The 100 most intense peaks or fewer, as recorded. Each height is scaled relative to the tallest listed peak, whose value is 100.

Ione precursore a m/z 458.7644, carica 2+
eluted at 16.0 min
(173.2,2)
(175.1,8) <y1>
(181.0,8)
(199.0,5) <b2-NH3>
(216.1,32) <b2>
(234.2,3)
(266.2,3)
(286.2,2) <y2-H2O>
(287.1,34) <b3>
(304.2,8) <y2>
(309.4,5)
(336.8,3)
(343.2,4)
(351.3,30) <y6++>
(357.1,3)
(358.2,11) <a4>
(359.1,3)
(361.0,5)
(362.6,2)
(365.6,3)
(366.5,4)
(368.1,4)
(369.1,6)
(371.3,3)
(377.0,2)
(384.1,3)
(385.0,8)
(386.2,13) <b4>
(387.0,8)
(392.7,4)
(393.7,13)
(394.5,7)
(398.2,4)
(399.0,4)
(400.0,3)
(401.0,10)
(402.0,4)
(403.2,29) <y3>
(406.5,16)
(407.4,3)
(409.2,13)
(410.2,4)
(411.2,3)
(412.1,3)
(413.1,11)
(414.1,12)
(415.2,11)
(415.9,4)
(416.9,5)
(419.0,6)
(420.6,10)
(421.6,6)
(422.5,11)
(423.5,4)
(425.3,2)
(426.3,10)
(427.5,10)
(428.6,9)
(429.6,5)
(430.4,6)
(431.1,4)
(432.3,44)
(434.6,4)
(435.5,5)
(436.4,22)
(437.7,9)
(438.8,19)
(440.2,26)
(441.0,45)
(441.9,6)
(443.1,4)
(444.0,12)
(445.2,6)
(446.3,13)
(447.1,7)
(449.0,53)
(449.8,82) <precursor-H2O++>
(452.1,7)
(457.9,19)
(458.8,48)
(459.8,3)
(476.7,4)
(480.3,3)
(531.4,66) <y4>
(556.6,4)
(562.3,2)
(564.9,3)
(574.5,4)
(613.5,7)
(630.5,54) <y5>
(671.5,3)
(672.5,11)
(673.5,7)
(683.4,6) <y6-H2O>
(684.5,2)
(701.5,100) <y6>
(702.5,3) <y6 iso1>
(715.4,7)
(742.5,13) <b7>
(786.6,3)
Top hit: SQAVKVER - confident, 99%
Mods: none | Molecular formula: C38H69N13O13 | Calculated mass: 915.5138 Da | Precursor mass error: +0.5 ppm | Intensity explained: 41% | Bond coverage: 6 of 7 | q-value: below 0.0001 | Protein match: Probable branched-chain-amino-acid aminotransferase (ilvE, P63512) | Location: 2-9 | Observed mass: 915.514 Da

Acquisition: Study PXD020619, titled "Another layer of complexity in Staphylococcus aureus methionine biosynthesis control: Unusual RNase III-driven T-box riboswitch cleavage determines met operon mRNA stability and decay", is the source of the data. Origin (species): Staphylococcus aureus subsp. aureus str. Newman. Proteolysis: trypsin. Fragmentation | CID. Fragment m/z values are accurate only to about 0.5.